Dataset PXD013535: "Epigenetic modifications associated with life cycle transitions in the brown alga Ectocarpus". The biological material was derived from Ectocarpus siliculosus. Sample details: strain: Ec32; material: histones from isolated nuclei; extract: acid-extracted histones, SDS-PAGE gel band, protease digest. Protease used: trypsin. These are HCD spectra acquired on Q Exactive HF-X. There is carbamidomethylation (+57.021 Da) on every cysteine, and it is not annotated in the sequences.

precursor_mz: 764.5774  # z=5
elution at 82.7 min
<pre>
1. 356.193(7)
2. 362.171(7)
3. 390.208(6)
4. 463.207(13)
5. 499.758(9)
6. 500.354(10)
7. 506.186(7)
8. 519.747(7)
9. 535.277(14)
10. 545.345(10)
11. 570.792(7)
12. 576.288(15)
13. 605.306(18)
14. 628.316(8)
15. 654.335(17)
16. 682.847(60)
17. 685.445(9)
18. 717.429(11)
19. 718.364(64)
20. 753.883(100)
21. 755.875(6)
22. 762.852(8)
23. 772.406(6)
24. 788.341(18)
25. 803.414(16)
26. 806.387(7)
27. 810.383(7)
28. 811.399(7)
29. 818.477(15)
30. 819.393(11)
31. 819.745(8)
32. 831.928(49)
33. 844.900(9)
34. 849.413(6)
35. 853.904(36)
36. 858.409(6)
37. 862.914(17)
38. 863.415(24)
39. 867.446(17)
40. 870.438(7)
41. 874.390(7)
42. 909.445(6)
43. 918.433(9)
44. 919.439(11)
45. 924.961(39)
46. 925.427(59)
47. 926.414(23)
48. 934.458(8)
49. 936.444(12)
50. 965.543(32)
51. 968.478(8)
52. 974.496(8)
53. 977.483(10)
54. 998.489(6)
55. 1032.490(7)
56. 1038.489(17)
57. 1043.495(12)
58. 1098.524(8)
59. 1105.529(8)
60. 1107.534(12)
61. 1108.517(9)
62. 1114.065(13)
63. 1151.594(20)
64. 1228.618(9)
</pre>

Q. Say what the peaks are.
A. {"390.208": "y4", "628.316": "y6", "788.341": "y7", "463.207": "y8²⁺", "1038.489": "y9", "519.747": "y9²⁺", "576.288": "y10²⁺", "654.335": "y12²⁺", "682.847": "y13²⁺", "718.364": "y14²⁺", "753.883": "y15²⁺", "803.414": "y16²⁺", "831.928": "y17²⁺", "867.446": "y18²⁺", "924.961": "y19²⁺", "974.496": "y20²⁺", "506.186": "b5", "874.390": "b9", "1108.517": "b11", "762.852": "b15²⁺", "819.393": "b16²⁺", "862.914": "b17²⁺", "936.444": "b18²⁺", "1043.495": "b20²⁺", "1107.534": "b22²⁺", "810.383": "b16-H2O²⁺", "853.904": "b17-H2O²⁺", "1098.524": "b22-H2O²⁺", "362.171": "internal-FVD", "863.415": "b17²⁺ isotope"}

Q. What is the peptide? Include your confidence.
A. FGGEDGPLTPHLSESLSFVDAGVAAGGVLIHCTHGTGR
Confidence: secure, 99%

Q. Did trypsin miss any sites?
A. No, none.

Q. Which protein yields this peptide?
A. Uncharacterized protein (Esi_0022_0051, D8LID8), residues 70 to 107.

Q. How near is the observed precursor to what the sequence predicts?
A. +0.6 ppm, based on a calculated m/z of 764.5769.

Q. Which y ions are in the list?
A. y4, y6, y7, y8, y9, y10, y12, y13, y14, y15, y16, y17, y18, y19 and y20.